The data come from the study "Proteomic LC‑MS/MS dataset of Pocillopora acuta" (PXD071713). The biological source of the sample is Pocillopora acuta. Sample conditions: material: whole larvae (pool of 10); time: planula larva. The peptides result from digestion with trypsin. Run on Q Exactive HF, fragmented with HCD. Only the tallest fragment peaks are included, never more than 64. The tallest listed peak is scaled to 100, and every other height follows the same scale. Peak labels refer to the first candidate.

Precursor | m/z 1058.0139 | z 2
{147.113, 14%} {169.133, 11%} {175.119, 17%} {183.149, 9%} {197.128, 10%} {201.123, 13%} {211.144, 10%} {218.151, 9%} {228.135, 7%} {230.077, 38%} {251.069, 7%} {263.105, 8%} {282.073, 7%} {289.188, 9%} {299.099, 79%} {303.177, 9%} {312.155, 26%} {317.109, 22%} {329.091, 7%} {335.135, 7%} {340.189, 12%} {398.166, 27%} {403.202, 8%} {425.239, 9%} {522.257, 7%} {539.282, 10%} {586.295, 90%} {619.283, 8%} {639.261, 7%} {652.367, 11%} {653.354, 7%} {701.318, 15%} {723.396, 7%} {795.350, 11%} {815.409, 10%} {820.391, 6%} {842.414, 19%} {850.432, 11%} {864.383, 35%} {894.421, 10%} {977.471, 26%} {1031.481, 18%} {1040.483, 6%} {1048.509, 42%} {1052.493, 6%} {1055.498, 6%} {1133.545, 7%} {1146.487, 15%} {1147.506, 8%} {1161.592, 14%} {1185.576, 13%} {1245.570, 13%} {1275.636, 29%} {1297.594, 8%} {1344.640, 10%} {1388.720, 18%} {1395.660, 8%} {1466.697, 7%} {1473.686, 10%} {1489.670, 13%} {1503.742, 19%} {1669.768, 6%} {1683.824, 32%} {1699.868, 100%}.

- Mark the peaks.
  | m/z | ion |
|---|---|
| 169.133 | int VP-28 |
| 175.119 | y1 |
| 197.128 | int VP |
| 228.135 | int IN |
| 230.077 | b2 |
| 299.099 | b3-18 |
| 303.177 | y2 |
| 312.155 | int PVD |
| 317.109 | b3 |
| 398.166 | b4-18 |
| 425.239 | int PVDI |
| 539.282 | int PVDIN |
| 586.295 | y5 |
| 652.367 | int PVDINL |
| 701.318 | y6 |
| 850.432 | y15^2 |
| 864.383 | y7 |
| 977.471 | y8 |
| 1031.481 | y9-17 |
| 1048.509 | y9 |
| 1161.592 | y10 |
| 1275.636 | y11 |
| 1388.720 | y12 |
| 1503.742 | y13 |
| 1683.824 | b16 |
| 1699.868 | y15 |

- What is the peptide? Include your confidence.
  NDSVPVDINLAIYDGPEQR
How sure: 90%

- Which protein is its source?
  Electron transfer flavoprotein-ubiquinone oxidoreductase (pdam_00009535, A0A3M6UQF6, Pocillopora damicornis), residues 511 to 529 (other genes whose proteins hold it: 1).

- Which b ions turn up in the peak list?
  b2, b3 and b16.

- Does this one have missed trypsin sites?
  There are none.

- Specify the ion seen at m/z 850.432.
  m/z 850.432 is identified as y15^2, representing the last 15 residues (PVDINLAIYDGPEQR), charge 2+.